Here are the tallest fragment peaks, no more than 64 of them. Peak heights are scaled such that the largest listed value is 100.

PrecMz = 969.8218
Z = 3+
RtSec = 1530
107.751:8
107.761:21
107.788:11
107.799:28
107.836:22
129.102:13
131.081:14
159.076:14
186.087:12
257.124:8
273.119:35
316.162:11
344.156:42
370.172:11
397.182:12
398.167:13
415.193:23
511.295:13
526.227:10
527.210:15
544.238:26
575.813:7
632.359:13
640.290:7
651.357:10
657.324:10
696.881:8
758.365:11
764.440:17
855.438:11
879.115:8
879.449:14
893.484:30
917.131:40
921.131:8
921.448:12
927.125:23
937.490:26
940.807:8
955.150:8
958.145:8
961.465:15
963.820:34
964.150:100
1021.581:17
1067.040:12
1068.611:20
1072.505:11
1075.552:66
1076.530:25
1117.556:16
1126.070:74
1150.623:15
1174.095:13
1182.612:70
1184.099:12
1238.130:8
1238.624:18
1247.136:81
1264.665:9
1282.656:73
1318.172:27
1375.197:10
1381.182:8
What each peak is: 651.357 = y5, 764.440 = y6, 893.484 = y7, 1021.581 = y8, 511.295 = y8 2+, 1150.623 = y9, 575.813 = y9 2+, 632.359 = y10 2+, 696.881 = y11 2+, 1075.552 = y18 2+, 1126.070 = y19 2+, 1182.612 = y20 2+, 1247.136 = y21 2+, 1282.656 = y22 2+, 1318.172 = y23 2+, 879.115 = y23 3+, 1375.197 = y24 2+, 917.131 = y24 3+, 940.807 = y25 3+, 159.076 = b2, 273.119 = b3, 344.156 = b4, 415.193 = b5, 544.238 = b6, 657.324 = b7, 758.365 = b8, 1072.505 = b20 2+, 1381.182 = b25 2+, 129.102 = y1-H2O, 1067.040 = y18-NH3 2+, 1117.556 = y19-NH3 2+, 1174.095 = y20-NH3 2+, 1238.130 = y21-H2O 2+, 1238.624 = y21-NH3 2+, 397.182 = b5-H2O, 398.167 = b5-NH3, 526.227 = b6-H2O, 527.210 = b6-NH3, 640.290 = b7-NH3, 131.081 = a2, 316.162 = a4, 963.820 = precursor-H2O 3+, 964.150 = precursor-NH3 3+, 186.087 = int(AN), 257.124 = int(ANA), 879.449 = y23 3+ 13C
Hits: {"SANAAEITPSRSSNEELEKELNRYAK": "99%"}
Modifications: none; Chemical formula: C121H199N37O46; Theoretical neutral mass: 2906.4370 Da; Mass error: +2.3 ppm; Matched intensity: 80%; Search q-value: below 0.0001

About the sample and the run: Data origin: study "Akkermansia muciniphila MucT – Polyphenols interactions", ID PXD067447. The material is from Akkermansia muciniphila ATCC BAA-835. The sample: strain: MucT (ATCC BAA-835); material: cells; medium: basal medium; treatment: vehicle control; time: 21 h. The protein sample was treated with trypsin for digestion. Fragmentation: HCD; instrument: Orbitrap Exploris 480.